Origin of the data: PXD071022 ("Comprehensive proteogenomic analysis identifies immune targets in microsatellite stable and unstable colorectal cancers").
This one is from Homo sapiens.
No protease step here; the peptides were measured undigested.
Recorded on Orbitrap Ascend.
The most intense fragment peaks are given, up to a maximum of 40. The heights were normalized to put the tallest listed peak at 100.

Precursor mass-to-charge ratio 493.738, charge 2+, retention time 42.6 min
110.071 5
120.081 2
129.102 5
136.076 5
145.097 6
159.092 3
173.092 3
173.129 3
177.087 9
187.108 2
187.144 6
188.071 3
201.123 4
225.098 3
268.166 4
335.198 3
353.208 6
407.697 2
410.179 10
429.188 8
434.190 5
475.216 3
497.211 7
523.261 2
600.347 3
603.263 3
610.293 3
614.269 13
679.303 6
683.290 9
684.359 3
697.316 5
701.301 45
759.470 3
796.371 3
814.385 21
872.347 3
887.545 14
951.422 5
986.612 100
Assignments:
429.188,y3
614.269,y5
701.301,y6
814.385,y7
407.697,y7++
173.092,b2
683.290,y6-H2O
796.371,y7-H2O
268.166,b3-H2O
145.097,a2
410.179,int. SGQH
110.071,immonium H
159.092,immonium W
Peptide call: ATISGQHSW
Conf.: secure
Modified residues: none
Formula: C43H63N13O14
Explained intensity: 38%
Cleavages seen: 4 of 8
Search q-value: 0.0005
Source protein: Unconventional myosin-VIIb (MYO7B, Q6PIF6)
Protein positions: 176-184
Stretches of unproven order: A1-T2, G5-Q6, H7-W9